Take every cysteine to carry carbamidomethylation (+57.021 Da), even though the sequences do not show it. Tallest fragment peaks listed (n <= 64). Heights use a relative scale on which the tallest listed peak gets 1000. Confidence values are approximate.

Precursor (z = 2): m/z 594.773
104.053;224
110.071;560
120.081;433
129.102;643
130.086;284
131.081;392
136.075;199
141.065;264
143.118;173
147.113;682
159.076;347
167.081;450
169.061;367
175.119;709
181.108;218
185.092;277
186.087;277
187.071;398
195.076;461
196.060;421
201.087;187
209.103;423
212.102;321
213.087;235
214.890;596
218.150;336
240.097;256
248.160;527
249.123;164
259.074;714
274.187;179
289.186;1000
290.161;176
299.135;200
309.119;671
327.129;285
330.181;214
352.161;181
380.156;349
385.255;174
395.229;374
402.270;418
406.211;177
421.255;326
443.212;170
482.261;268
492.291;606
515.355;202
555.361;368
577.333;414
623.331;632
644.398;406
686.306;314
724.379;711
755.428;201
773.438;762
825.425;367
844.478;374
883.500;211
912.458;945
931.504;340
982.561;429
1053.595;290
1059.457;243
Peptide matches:
1. EM(ox)STTMAFVR | 99%
Formula: C49H81N13O17S2; Theoretical neutral mass: 1187.5315 Da; Share of listed intensity explained: 25%; Neutral mass: 1187.531 Da; Stretches of unproven order: E1-M2
Assigned peaks:
- 912.46: y8
- 259.07: b2-H2O
- 724.38: y6
- 175.12: y1
- 623.33: y5
- 492.29: y4
- 120.08: Imm-F
- 825.43: y7
- 421.26: y3
- 213.09: b2-CH4SO
- 104.05: Imm-M
- 274.19: y2

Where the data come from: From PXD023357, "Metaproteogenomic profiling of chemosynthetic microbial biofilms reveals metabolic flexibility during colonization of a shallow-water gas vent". The peptides come from proteins digested with trypsin.